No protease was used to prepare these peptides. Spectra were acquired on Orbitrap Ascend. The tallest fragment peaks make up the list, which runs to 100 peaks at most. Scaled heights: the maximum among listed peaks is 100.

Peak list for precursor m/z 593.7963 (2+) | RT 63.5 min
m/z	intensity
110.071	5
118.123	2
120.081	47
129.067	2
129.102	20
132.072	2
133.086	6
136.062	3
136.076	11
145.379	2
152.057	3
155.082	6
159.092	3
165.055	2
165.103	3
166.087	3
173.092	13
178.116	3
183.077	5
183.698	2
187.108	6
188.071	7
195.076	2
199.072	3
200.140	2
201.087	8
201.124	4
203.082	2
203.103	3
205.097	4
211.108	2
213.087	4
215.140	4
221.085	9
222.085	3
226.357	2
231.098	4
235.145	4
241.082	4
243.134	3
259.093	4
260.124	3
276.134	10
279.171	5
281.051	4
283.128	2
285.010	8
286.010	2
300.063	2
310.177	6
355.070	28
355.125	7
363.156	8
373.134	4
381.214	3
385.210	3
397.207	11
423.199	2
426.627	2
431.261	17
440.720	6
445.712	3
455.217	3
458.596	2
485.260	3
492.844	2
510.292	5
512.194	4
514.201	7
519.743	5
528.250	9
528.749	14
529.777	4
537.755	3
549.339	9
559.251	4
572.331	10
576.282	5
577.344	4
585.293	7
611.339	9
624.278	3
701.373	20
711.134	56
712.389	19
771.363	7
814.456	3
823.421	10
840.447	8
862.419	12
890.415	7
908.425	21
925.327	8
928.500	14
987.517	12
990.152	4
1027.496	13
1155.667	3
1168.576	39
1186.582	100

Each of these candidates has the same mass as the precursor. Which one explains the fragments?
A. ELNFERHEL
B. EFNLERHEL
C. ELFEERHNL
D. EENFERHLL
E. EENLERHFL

Choice E, EENLERHFL.

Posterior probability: 99%
Marked peaks: 279.17 y2; 572.33 y4; 701.37 y5; 814.46 y6; 928.50 y7; 259.09 b2; 373.13 b3; 771.36 b6; 908.43 b7; 528.25 b8^2; 241.08 b2-H2O; 355.13 b3-H2O; 890.42 b7-H2O; 445.71 b7-H2O^2; 231.10 a2; 1186.58 precursor; 110.07 immonium H; 120.08 immonium F
Likely co-fragmented peptide: EAFQTTISKY, 2+, precursor 594.30. Ions: 201.09 b2; 310.18 y2; 397.21 y3; 510.29 y4; 611.34 y5; 712.39 y6; 840.45 y7; 987.52 y8